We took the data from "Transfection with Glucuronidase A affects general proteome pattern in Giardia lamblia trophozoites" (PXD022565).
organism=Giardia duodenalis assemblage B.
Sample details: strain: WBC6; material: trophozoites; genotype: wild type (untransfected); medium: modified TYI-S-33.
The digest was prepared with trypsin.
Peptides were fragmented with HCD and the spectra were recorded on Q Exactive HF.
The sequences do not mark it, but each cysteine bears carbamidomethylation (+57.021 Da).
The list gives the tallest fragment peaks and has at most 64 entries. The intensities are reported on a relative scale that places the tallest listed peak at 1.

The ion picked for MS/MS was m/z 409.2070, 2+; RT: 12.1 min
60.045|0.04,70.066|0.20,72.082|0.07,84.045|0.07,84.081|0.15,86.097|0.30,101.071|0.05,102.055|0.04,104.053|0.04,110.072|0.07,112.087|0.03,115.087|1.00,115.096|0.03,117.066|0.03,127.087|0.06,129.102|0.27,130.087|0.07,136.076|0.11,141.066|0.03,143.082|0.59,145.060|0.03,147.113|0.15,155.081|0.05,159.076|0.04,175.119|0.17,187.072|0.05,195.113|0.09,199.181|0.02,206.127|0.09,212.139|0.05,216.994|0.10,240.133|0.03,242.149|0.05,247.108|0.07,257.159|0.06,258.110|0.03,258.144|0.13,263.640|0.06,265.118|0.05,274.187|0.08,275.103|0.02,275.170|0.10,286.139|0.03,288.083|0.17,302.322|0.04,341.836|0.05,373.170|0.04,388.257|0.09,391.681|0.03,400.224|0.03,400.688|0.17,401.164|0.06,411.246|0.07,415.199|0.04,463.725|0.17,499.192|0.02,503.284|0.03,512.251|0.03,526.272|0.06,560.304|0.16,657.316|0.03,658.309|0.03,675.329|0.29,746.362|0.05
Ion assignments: 147.113 y1 +K; 275.170 y2 +Q; 388.257 y3 +L; 503.284 y4 +D; 560.304 y5 +G; 675.329 y6 +D; 746.362 y7 +A; 143.082 b2 +AA; 258.110 b3 +D; 129.102 y1-H2O; 130.087 y1-NH3; 257.159 y2-H2O; 258.144 y2-NH3; 657.316 y6-H2O; 658.309 y6-NH3; 115.087 a2; 400.688 precursor-NH3 2+; 159.076 internal AD-CO; 187.072 internal AD; 242.149 internal LQ; 286.139 internal GDL; 288.083 internal DGD; 401.164 internal DGDL; 84.045 imm Q-NH3; 84.081 imm K-NH3; 86.097 imm L/I; 101.071 imm Q
Best match: AADGDLQK, 99%
Mods: none
Molecular formula: C33H56N10O14
Calculated monoisotopic mass: 816.3977 Da
Explained intensity: 65%
Bonds covered: 7 of 7
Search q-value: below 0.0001
Stretches of unproven order: none